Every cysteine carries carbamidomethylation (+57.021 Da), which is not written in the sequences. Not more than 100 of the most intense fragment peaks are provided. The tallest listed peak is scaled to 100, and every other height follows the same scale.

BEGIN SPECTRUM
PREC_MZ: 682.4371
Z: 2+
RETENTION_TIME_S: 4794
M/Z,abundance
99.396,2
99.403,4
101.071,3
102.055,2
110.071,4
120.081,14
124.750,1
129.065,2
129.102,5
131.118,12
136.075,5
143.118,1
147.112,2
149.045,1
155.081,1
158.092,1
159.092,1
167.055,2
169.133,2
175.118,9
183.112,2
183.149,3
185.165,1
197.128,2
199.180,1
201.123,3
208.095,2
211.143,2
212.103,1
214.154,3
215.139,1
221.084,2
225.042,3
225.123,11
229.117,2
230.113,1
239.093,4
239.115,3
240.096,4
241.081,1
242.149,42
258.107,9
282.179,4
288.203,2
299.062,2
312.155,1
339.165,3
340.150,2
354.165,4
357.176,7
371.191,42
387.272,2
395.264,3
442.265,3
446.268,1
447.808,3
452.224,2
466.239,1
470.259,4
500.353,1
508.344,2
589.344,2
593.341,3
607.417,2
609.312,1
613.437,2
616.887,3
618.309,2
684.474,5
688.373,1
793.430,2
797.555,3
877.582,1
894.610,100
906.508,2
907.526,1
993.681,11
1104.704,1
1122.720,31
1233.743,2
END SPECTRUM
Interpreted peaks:
y(1) 175.118
y(2) 288.203
y(3) 387.272
y(4) 500.353
y(5) 613.437
y(6) 684.474
y(7) 797.555
y(8) 894.610
y(8)++ 447.808
y(9) 993.681
y(10) 1122.720
b(2) 242.149
b(3) 371.191
b(4) 470.259
y(1)-NH3 158.092
y(8)-NH3 877.582
y(10)-H2O 1104.704
y(11)-NH3 1233.743
y(11)-H2O++ 616.887
b(2)-NH3 225.123
b(3)-NH3 354.165
a(2) 214.154
a(4) 442.265
internal-VP-CO 169.133
internal-PL-CO 183.149
internal-VP 197.128
internal-EV-CO 201.123
internal-PL 211.143
internal-EV 229.117
internal-QE-CO 230.113
internal-QE-H2O 240.096
internal-QE 258.107
internal-PLA 282.179
internal-QEV-H2O 339.165
internal-QEV 357.176
internal-PLAL 395.264
internal-PLALI 508.344
internal-PLALIV 607.417
imm Q 101.071
imm E 102.055
Peptide: IQEVPLALIVLR
Assignment confidence: secure
Lower-ranked matches: -
Mods: none
Calculated monoisotopic mass: 1362.8599 Da
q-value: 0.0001
From protein: Uncharacterized protein (Moth_2280, Q2RG72)
Location: 72-83
Residues whose order the peaks leave open: I1-Q2

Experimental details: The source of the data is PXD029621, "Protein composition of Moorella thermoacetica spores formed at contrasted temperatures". Species sampled: Moorella thermoacetica ATCC 39073. Spores lysed by bead beating, proteins given a short SDS-PAGE migration and in-gel trypsin digestion; nanoLC C18 75-min gradient on a Q Exactive Plus, data-dependent HCD, label-free spectral counting. The sample: strain: ATCC 39073; material: spores; treatment: sporulation at 55 °C; medium: meat liver agar; extract: total spore protein extract. The digestion used trypsin. Acquisition details: instrument Exactive Plus, fragmentation HCD.